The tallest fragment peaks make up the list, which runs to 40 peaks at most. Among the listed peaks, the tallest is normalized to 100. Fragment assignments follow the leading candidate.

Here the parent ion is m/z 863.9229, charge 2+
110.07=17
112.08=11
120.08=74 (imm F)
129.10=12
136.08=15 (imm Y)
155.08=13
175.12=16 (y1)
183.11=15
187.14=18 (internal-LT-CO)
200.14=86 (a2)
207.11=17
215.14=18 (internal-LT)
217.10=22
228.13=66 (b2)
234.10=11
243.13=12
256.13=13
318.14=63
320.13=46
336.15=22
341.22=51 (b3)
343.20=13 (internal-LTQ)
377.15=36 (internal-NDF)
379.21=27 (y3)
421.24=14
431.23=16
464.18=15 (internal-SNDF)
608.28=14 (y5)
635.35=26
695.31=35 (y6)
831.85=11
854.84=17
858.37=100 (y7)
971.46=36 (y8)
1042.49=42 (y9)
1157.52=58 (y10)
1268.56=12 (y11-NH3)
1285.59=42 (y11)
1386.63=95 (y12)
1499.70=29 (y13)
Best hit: NLLTQDAIYSNDFGR
P(correct): 99%
Also possible: none
Mods: none
Theoretical neutral mass: 1725.8322 Da
Precursor error: -0.6 ppm
Matched intensity: 72%
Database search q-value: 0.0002
Protein match: BnaCnng28630D protein (BnaCnng28630D, A0A078J095)
Position in protein: 275-289
Protein's organism: Brassica napus
Neutral mass: 1725.831 Da
Specificity: one end was not made by the enzyme
Residues the ladder does not order: N1-L2, N11-D12, F13-G14

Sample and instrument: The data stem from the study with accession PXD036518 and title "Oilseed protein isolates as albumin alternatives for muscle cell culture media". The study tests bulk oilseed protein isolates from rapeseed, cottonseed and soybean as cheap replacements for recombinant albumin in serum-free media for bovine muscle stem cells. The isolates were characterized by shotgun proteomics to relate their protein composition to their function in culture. Recorded for this sample: organism: Brassica napus; material: rapeseed protein isolate; extract: alkaline extraction, acid precipitation, soluble at pH 7.2, ultrafiltration 3 kDa. The protease here was trypsin. Instrument = Orbitrap Exploris 480; fragmentation = HCD.